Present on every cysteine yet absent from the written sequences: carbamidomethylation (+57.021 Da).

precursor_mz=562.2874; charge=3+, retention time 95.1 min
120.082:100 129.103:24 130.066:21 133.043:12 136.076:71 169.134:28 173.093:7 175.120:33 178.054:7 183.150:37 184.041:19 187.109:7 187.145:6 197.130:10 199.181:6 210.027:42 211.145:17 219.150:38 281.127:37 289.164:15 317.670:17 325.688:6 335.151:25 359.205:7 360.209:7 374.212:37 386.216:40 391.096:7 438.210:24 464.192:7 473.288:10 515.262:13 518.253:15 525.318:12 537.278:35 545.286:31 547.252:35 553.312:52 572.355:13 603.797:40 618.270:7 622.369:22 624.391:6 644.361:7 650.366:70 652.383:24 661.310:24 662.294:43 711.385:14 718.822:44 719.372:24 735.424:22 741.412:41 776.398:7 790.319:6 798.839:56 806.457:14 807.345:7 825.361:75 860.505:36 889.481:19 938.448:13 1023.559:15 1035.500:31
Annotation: y(1) = 175.12; y(2) = 335.15; y(3) = 464.19; y(4)(2+) = 281.13; y(5) = 662.29; y(6) = 825.36; y(7) = 938.45; y(8) = 1035.50; y(8)(2+) = 518.25; b(4) = 438.21; b(5) = 537.28; b(6) = 650.37; b(6)(2+) = 325.69; b(7)(2+) = 374.21; b(8) = 860.51; b(9) = 1023.56; y(6)-18 = 807.35; a(6) = 622.37; immonium C(cam) = 133.04; immonium Y = 136.08
ID: KGDHVIPLYTPECR - secure, 99%
Mods: only the fixed ones; Formula: C74H117N21O22S; Bonds covered: 10 of 13; Precursor neutral mass: 1683.840 Da

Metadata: Digestion of the proteins employed trypsin. The spectra were recorded on Q Exactive.